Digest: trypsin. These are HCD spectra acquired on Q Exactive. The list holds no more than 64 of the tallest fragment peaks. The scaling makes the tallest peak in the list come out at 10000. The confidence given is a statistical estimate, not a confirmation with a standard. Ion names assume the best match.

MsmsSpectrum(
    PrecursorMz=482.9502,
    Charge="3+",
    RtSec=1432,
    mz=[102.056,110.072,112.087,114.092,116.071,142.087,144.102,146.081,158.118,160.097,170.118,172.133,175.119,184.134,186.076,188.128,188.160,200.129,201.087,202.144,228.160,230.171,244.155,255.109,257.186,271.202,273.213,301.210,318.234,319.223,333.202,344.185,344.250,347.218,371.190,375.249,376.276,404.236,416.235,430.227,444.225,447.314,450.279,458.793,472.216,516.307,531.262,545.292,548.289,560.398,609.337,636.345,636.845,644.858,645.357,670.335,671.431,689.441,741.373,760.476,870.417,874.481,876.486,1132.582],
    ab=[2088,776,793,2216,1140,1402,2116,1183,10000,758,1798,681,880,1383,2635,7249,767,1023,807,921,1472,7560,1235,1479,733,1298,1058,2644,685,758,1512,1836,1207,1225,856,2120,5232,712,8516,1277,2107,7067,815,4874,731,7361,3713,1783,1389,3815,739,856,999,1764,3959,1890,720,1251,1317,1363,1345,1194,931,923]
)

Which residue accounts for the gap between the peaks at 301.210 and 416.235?
The gap equals 115.025 and corresponds to aspartate (D), which has a residue mass of 115.027.

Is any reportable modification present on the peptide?
Yes, specifically a TMT 6/10/11-plex tag on the N-terminus and a TMT 6/10/11-plex tag on K9.

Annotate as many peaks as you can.
416.235 (b2), 230.171 (whole tag), 516.307 (y7++), 447.314 (y2), 376.276 (y1), 458.793 (y6++), 560.398 (y3), 531.262 (b3), 301.210 (b1), 444.225 (b6++), 102.056 (immonium E), 670.335 (b4-NH3), 344.185 (b4++), 760.476 (y5), 870.417 (b6-NH3), 741.373 (b5-NH3), 689.441 (y4), 273.213 (a1), 371.190 (b5-NH3++), 450.279 (y6-NH3++), 201.087 (internal AE), 112.087 (immonium R-NH3), 472.216 (internal DRAE), 671.431 (y4-H2O)

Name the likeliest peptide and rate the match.
(+229.16)-ADDRAELAK(+229.16)
Match confidence: confident
Other candidates: none

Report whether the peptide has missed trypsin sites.
n = 1; after R4.

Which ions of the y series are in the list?
y1, y2, y3, y4, y5, y6 and y7.